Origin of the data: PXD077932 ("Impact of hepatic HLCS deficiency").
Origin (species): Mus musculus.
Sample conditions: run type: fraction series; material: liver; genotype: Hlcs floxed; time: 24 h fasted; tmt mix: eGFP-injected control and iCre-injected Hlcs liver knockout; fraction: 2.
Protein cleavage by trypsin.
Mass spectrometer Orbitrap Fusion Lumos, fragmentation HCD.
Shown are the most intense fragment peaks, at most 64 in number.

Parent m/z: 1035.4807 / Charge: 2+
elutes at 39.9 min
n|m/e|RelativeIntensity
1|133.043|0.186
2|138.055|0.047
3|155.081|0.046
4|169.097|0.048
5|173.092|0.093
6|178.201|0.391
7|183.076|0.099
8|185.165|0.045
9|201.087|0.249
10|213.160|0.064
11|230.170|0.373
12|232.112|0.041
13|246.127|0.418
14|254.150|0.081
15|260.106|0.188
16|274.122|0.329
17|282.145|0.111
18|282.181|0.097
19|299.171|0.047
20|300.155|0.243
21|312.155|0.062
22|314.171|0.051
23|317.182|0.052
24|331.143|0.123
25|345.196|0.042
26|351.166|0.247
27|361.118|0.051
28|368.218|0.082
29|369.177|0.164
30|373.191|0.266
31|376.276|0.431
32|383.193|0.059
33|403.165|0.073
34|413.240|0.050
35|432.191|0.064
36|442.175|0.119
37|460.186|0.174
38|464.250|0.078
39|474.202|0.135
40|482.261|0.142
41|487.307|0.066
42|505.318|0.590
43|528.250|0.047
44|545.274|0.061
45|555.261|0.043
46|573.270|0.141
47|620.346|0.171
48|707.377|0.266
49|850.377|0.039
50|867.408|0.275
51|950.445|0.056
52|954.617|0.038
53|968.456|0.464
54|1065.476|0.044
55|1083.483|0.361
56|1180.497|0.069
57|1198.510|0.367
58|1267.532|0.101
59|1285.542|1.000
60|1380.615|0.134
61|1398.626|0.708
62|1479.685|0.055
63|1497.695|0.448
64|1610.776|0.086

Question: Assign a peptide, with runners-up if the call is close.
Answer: EAVC(cam)IVLSDDTC(cam)SDEK(tmt)
Conf.: high
Alternatives: none

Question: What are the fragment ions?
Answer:
* 133.04 = immonium C(cam)
* 173.09 = a2
* 183.08 = b2-H2O
* 185.17 = int IV-CO
* 201.09 = b2
* 213.16 = int IV
* 230.17 = tag ion
* 232.11 = int VC(cam)-CO
* 246.13 = int C(cam)I-CO
* 260.11 = int VC(cam)
* 274.12 = int C(cam)I
* 282.15 = b3-H2O
* 300.16 = b3
* 331.14 = int AVC(cam)
* 373.19 = int VC(cam)I
* 376.28 = y1
* 432.19 = a4
* 442.18 = b4-H2O
* 460.19 = b4
* 487.31 = y2-H2O
* 505.32 = y2
* 545.27 = a5
* 555.26 = b5-H2O
* 573.27 = b5
* 620.35 = y3
* 707.38 = y4
* 850.38 = y5-NH3
* 867.41 = y5
* 950.45 = y6-H2O
* 968.46 = y6
* 1065.48 = y7-H2O
* 1083.48 = y7
* 1180.50 = y8-H2O
* 1198.51 = y8
* 1267.53 = y9-H2O
* 1285.54 = y9
* 1380.62 = y10-H2O
* 1398.63 = y10
* 1479.69 = y11-H2O
* 1497.70 = y11
* 1610.78 = y12

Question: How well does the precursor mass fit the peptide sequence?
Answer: Using the theoretical m/z of 1035.4821, one obtains an error of -1.3 ppm.